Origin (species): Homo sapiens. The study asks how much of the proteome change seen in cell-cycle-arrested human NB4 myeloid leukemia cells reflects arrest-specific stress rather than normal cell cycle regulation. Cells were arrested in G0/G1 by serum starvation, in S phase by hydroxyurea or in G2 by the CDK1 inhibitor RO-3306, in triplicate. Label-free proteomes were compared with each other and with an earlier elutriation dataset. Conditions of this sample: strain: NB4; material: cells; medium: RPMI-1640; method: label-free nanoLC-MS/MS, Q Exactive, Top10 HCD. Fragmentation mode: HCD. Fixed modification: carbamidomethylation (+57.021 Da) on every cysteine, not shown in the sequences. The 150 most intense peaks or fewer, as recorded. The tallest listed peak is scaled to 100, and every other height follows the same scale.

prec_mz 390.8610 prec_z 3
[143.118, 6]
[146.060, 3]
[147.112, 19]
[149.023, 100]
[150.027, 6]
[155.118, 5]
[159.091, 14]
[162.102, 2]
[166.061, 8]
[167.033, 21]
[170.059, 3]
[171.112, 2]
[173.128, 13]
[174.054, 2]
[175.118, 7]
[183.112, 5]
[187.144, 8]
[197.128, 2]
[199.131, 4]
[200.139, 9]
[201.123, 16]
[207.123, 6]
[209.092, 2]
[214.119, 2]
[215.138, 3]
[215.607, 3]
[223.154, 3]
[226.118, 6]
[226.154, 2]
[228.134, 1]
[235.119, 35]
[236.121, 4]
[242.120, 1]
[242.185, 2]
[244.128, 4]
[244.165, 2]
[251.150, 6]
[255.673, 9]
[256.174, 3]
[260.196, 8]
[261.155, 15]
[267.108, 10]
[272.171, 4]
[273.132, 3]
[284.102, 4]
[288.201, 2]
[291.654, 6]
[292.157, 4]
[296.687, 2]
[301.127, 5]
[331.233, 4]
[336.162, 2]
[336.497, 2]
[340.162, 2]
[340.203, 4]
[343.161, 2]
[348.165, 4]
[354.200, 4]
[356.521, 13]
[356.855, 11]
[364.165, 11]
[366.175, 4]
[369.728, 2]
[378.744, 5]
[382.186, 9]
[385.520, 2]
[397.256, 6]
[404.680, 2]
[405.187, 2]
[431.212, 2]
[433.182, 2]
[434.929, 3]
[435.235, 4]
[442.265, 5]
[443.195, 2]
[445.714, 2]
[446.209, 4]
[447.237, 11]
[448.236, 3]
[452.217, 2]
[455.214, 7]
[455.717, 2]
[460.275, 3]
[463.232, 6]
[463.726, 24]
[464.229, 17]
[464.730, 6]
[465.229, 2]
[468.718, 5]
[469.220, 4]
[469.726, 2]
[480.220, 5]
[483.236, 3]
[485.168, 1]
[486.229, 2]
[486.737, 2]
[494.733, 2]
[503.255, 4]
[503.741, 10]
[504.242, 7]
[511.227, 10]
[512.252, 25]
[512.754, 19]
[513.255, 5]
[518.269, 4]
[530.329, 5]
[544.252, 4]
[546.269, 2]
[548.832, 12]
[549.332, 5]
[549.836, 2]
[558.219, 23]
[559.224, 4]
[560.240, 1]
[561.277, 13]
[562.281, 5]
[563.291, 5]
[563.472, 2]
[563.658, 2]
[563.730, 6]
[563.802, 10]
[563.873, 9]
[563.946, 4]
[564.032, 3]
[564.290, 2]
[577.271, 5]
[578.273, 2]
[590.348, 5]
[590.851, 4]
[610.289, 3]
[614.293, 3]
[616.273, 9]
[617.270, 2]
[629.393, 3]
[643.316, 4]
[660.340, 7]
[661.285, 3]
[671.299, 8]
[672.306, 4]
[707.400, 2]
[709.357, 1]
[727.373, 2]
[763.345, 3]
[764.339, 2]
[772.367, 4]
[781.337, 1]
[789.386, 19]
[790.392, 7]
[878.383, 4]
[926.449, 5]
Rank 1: FPHEVNWNK
Estimated probability: 99%
PTMs: none
Molecular formula: C55H75N15O14
Theoretical neutral mass: 1169.5618 Da
Cleavages seen: 8 of 8
Precursor neutral mass: 1169.561 Da
Residues whose order the peaks leave open: none
Fragment assignments: y1 at 147.112, imm W at 159.091, y3-NH3^2 at 215.607, y2-NH3 at 244.128, y2 at 261.155, int. EVN at 343.161, int. HEV-H2O at 348.165, int. HEV at 366.175, b3 at 382.186, y3 at 447.237, y7-NH3^2 at 455.214, y7-NH3^2 13C at 455.717, int. PHEV at 463.232, y7^2 at 463.726, y7^2 13C at 464.229, y7^2 13C2 at 464.730, y7^2 13C3 at 465.229, int. HEVN at 480.220, a4 at 483.236, y8-NH3^2 at 503.741, y8-NH3^2 13C at 504.242, b4 at 511.227, y8^2 at 512.252, y8^2 13C at 512.754, y8^2 13C2 at 513.255, y4-NH3 at 544.252, y4 at 561.277, y4 13C at 562.281, int. PHEVN at 577.271, int. PHEVN 13C at 578.273, y5-NH3 at 643.316, y5 at 660.340, int. PHEVNW at 763.345, y6-NH3 at 772.367, y6 at 789.386, y6 13C at 790.392, y7 at 926.449